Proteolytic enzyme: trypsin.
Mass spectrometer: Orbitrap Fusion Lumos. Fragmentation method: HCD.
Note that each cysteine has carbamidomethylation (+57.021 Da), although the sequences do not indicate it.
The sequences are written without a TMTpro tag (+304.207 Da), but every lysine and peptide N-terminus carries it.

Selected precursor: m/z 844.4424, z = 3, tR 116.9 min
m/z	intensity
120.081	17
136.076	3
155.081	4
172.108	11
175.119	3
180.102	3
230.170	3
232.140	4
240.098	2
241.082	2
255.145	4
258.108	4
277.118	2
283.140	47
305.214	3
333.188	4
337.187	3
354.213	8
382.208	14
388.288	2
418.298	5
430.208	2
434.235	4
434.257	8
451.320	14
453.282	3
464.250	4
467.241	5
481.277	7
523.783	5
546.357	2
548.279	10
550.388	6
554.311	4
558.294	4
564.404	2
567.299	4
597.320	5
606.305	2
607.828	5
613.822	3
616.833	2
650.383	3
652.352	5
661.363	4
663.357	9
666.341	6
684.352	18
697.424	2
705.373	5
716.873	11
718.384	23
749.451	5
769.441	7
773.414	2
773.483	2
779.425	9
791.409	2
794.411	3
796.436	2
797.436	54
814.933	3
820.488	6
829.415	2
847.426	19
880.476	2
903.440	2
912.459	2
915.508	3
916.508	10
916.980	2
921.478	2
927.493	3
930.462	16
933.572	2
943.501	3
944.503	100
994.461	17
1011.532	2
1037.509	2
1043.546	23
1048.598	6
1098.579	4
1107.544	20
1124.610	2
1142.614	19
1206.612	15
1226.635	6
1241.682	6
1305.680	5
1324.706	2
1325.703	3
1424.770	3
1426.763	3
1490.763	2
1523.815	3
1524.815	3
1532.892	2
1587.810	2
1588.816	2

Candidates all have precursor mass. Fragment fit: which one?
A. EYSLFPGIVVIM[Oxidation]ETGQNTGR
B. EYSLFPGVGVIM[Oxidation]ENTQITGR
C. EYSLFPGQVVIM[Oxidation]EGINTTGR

EYSLFPGQVVIM[Oxidation]EGINTTGR, candidate C. Tally of matched b and y ions: 12 for A, 12 for B and 24 for C.

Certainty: very high
Ion assignments: 175.119 = y1 | 232.140 = y2 | 333.188 = y3 | 434.235 = y4 | 548.279 = y5 | 661.363 = y6 | 718.384 = y7 | 847.426 = y8 | 994.461 = y9 | 1107.544 = y10 | 1206.612 = y11 | 1305.680 = y12 | 1490.763 = y14 | 1587.810 = y15 | 794.411 = y15^2 | 434.257 = b1 | 597.320 = b2 | 684.352 = b3 | 797.436 = b4 | 944.503 = b5 | 1098.579 = b7 | 1226.635 = b8 | 1325.703 = b9 | 1424.770 = b10 | 829.415 = y8-H2O | 930.462 = y9-CH4SO | 1043.546 = y10-CH4SO | 1142.614 = y11-CH4SO | 1241.682 = y12-CH4SO | 1426.763 = y14-CH4SO | 1523.815 = y15-CH4SO | 666.341 = b3-H2O | 779.425 = b4-H2O | 769.441 = a4 | 916.508 = a5 | 155.081 = int PG | 283.140 = int PGQ | 382.208 = int PGQV | 430.208 = int FPGQ | 481.277 = int PGQVV | 120.081 = immonium F | 136.076 = immonium Y | 305.214 = tag ion | 1524.815 = y15-CH4SO+i | 1588.816 = y15+i